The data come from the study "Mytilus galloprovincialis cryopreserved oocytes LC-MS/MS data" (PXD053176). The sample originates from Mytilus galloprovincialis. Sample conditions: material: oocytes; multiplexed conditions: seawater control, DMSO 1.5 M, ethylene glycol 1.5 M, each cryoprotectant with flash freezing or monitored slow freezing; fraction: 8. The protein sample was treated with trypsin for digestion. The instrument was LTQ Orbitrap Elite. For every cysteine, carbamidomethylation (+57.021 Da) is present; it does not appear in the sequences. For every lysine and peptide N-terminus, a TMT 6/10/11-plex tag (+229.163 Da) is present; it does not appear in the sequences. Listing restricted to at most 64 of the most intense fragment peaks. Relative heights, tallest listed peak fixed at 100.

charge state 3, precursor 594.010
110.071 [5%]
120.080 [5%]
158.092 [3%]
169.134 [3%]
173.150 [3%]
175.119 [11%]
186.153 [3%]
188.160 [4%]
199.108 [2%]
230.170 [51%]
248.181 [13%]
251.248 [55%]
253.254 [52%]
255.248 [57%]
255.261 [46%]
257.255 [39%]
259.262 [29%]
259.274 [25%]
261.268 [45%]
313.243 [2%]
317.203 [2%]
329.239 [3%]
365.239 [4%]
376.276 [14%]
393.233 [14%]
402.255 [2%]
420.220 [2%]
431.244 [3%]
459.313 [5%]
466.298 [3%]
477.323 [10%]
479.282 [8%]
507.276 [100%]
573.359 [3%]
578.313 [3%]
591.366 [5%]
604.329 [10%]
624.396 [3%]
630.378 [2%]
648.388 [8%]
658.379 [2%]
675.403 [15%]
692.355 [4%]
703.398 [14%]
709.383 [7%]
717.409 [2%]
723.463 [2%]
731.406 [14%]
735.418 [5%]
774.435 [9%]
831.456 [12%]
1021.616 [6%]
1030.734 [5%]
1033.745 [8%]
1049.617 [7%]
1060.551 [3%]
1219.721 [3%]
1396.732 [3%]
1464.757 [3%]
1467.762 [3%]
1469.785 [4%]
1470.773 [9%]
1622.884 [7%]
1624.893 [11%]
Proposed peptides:
* SGGFNKPTISSAR (90%)
Modifications: only the fixed ones
Elemental formula: C72[13C]8H132N20[15N]2O23
Calculated monoisotopic mass: 1779.0045 Da
Explained intensity: 14%
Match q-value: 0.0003
Species: Mytilus galloprovincialis
Observed mass: 1779.008 Da
Order taken from the database: P7-I9, S10-A12
Assignments: y1 (175.119); y4 (420.220); y7 (731.406); b1 (317.203); b3 (431.244); b4 (578.313); b5 (692.355); b6 (1049.617); y1-NH3 (158.092); a6 (1021.616); imm. F (120.080); whole tag (230.170)
Likely co-fragmented peptide: YNPVAGTNSGNTK (3+, m/z 594.33): y1 (376.276); y2 (477.323); b2 (507.276); y3 (591.366); b3 (604.329); y4 (648.388); b4 (703.398); y5 (735.418); b5 (774.435); b6 (831.456)